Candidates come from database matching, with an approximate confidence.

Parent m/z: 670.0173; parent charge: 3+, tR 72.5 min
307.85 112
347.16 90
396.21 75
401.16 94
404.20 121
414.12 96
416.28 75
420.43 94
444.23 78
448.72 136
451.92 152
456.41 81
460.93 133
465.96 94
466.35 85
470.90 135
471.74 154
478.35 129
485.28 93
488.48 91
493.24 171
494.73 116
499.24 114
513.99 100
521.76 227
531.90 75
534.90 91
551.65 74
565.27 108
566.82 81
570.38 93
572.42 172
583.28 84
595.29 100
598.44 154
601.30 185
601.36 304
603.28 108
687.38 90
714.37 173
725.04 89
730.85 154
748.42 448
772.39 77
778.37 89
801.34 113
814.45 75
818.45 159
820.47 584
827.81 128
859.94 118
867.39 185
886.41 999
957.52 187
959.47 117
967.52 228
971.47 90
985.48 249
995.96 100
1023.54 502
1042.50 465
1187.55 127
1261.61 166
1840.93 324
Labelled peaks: 416.28 -> y4, 601.36 -> y6, 748.42 -> y7, 1023.54 -> y10, 601.30 -> b6, 714.37 -> b7, 886.41 -> b9, 985.48 -> b10, 493.24 -> b10^2, 1042.50 -> b11, 521.76 -> b11^2, 595.29 -> b12^2, 583.28 -> b6-H2O, 730.85 -> b15-H2O^2, 401.16 -> int DIGD
Interpretation: KNATADIGDVGFAFANVAVK
Posterior probability: 90%
Elemental formula: C90H142N24O28; Share of listed intensity explained: 40%; Backbone bonds with an ion: 9 of 19; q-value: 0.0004; Stretches of unproven order: K1-D6, G8-D9, A15-N16, V17-K20

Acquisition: Protein cleavage by trypsin. Instrument | timsTOF Pro.